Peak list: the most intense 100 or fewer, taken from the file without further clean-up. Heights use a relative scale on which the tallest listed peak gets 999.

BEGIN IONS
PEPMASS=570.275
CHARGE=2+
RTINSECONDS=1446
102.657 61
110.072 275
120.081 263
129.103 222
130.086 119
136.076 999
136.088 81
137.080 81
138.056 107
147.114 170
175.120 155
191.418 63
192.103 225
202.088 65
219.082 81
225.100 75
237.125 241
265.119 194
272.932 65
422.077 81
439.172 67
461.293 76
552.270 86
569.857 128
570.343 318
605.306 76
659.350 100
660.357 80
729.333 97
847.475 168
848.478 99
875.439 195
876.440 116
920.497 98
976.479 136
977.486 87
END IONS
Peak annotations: 147.114 is y1; 659.350 is y5; 875.439 is y7; 976.479 is y8; 265.119 is b2; 129.103 is y1-H2O; 130.086 is y1-NH3; 237.125 is a2; 110.072 is immonium H; 120.081 is immonium F; 136.076 is immonium Y; 137.080 is immonium Y iso1; 660.357 is y5 iso1; 876.440 is y7 iso1; 977.486 is y8 iso1
Assignment: YTTDFDHIK (very strong)
Modifications: none
Formula: C52H74N12O17
Calculated mass: 1138.5295 Da
Cleavages seen: 4 of 8
Taxon: Saccharomyces cerevisiae
Measured neutral mass: 1138.535 Da

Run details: Sample: Saccharomyces cerevisiae. Conditions of this sample: material: mitochondria; genotype: wild type; method: Orbitrap Exploris 480, DDA positive mode. Proteins were subjected to digestion with trypsin. Fragmentation was done with HCD.